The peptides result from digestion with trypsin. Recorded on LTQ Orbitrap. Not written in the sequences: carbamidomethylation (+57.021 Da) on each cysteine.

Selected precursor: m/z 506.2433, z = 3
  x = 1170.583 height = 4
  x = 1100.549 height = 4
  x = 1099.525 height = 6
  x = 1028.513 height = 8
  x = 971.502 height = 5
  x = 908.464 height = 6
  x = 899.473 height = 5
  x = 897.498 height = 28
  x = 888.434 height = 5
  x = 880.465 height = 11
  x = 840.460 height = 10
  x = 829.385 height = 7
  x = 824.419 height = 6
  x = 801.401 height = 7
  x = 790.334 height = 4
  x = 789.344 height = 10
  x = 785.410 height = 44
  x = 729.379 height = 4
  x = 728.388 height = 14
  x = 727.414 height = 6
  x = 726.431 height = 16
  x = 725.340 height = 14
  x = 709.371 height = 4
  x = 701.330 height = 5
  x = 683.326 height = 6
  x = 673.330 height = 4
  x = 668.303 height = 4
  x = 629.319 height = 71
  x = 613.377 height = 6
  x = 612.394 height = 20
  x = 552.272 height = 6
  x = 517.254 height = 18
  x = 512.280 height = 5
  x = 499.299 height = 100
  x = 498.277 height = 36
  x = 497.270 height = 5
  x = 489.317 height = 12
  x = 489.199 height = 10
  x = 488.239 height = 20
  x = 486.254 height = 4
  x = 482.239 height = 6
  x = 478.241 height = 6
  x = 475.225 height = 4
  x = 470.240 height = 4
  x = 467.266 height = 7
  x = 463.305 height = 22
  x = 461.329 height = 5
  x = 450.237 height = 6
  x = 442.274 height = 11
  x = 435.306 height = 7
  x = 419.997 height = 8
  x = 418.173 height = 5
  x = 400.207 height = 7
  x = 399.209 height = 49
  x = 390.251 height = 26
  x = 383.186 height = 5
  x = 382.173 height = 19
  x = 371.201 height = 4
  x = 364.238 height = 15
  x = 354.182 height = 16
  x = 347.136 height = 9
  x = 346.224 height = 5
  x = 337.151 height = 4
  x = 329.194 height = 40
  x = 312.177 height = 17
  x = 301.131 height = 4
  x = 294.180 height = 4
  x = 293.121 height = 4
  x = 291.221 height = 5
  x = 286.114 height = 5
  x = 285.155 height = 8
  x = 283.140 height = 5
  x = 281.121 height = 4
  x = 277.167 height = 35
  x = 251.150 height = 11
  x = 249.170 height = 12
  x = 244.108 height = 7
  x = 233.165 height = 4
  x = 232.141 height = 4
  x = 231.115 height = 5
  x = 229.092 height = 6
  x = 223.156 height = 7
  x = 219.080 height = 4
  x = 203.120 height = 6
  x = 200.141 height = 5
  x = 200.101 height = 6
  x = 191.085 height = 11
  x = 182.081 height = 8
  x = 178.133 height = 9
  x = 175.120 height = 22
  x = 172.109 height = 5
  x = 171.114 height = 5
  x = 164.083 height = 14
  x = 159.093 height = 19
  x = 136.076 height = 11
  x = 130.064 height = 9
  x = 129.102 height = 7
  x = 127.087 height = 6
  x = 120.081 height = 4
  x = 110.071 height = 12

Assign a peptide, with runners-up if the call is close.
M[+15.9949]AQAAGWGVMVSHR
Certainty: 99%

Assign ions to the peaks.
110.071	imm H
159.093	imm W
175.120	y1
191.085	a2
200.101	int AAG
219.080	b2
283.140	b3-CH4SO
301.131	int GWG
312.177	y2
347.136	b3
399.209	y3
418.173	b4
482.239	b6-CH4SO
486.254	y8(2+)
498.277	y4
629.319	y5
725.340	b8-CH4SO
728.388	y6
785.410	y7
789.344	b8
971.502	y8
1028.513	y9
1099.525	y10
1170.583	y11

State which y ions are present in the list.
y1, y2, y3, y4, y5, y6, y7, y8, y9, y10 and y11.